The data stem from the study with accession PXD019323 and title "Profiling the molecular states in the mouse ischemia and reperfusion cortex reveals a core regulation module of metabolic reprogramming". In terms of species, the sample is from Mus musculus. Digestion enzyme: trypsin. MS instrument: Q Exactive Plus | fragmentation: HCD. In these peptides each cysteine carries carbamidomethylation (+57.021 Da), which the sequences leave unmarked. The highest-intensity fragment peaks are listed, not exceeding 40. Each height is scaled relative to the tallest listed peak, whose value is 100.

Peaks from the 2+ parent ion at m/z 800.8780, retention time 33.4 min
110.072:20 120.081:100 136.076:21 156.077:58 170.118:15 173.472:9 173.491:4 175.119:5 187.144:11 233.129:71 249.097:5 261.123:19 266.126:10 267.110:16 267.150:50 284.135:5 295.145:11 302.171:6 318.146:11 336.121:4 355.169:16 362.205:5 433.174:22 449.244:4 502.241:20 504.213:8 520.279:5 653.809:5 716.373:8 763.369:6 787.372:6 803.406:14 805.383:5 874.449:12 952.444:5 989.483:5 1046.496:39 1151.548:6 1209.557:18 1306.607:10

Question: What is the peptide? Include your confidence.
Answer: FFPYGDASK[hydroxyisobutyryl]FAQH, probable, 90%

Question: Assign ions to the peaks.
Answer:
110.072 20 H immonium
120.081 100 F immonium
136.076 21 Y immonium
156.077 58 y1
170.118 15 unknown
173.472 9 unknown
173.491 4 unknown
175.119 5 unknown
187.144 11 unknown
233.129 71 internal PY-CO
249.097 5 unknown
261.123 19 internal PY
266.126 10 y2-H2O
267.110 16 y2-NH3
267.150 50 a2
284.135 5 y2
295.145 11 b2
302.171 6 internal SK[hydroxyisobutyryl]
318.146 11 internal PYG
336.121 4 internal YGD
355.169 16 y3
362.205 5 internal K[hydroxyisobutyryl]F
433.174 22 internal PYGD
449.244 4 internal SK[hydroxyisobutyryl]F
502.241 20 y4
504.213 8 internal PYGDA
520.279 5 internal ASK[hydroxyisobutyryl]F
653.809 5 y11(2+)
716.373 8 y5
763.369 6 unknown
787.372 6 unknown
803.406 14 y6
805.383 5 unknown
874.449 12 y7
952.444 5 unknown
989.483 5 unknown
1046.496 39 y9
1151.548 6 unknown
1209.557 18 y10
1306.607 10 y11